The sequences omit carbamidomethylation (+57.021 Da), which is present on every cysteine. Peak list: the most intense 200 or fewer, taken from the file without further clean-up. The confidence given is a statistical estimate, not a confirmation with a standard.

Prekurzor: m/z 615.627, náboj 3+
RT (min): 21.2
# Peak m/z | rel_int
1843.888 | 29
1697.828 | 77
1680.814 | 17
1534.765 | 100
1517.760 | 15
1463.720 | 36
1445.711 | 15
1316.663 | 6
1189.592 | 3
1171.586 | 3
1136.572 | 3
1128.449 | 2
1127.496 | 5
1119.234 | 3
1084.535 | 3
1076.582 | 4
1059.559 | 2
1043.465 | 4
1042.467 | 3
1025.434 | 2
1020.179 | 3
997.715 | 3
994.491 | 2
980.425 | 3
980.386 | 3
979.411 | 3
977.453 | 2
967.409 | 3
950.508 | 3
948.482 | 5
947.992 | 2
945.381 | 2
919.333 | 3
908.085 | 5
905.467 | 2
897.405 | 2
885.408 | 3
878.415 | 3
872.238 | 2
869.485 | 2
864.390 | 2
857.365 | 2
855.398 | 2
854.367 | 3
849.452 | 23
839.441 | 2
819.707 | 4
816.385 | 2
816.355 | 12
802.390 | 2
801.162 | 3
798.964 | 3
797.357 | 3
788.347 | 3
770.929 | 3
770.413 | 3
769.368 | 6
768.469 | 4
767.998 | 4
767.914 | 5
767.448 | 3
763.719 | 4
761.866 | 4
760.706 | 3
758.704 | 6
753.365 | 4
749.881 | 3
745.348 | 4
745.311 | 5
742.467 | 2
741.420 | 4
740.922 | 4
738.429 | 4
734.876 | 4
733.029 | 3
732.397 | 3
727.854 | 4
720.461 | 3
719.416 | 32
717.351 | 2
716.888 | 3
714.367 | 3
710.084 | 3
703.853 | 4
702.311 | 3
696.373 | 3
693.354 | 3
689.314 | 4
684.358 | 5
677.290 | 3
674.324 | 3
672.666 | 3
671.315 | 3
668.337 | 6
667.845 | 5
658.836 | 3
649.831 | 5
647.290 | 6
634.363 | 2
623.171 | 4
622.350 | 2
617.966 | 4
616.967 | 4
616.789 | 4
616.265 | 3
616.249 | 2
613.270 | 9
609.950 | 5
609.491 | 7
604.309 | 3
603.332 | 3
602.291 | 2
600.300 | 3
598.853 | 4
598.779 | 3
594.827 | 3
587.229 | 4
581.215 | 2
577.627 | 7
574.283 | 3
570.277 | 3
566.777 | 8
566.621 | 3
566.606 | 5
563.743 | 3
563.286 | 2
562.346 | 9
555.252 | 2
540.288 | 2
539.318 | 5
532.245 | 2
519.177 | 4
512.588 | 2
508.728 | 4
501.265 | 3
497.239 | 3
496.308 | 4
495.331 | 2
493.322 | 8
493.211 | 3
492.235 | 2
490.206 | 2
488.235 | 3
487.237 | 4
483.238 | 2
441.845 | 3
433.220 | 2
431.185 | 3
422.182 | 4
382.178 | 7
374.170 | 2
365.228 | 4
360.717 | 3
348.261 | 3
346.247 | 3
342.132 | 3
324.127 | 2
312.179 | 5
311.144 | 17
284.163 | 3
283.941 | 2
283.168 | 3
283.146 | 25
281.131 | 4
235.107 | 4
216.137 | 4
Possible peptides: {"FYAEEEKNDPEFAKK": "99%"}
Calculated monoisotopic mass: 1843.8628 Da
Matched intensity: 43%
Cleavages seen: 9 of 14
Neutral mass: 1843.859 Da
Ions assigned:
ion	m/z
y13	1534.77
y14	1697.83
y12	1463.72
y6	719.42
a2	283.15
y14-NH3	1680.81
b2	311.14
y12-H2O	1445.71
y13-NH3	1517.76
y4	493.32
b3	382.18
y11-H2O	1316.66
y8	948.48
precursor-NH3 3+	609.95
y11 2+	667.85
y9	1076.58
internal DPE	342.13
b4-H2O	493.21
b9 2+	563.74
y11-H2O 2+	658.84
y3	346.25
b7	897.41
y9-NH3	1059.56

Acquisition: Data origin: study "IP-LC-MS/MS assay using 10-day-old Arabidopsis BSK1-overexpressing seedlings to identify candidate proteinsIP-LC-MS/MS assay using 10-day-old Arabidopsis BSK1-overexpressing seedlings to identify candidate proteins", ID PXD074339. The sample under study is from Arabidopsis thaliana. Experimental condition: material: seedlings; time: 10 days; extract: anti-GFP immunoprecipitation. The peptides result from digestion with trypsin. Acquired on timsTOF Pro with CID.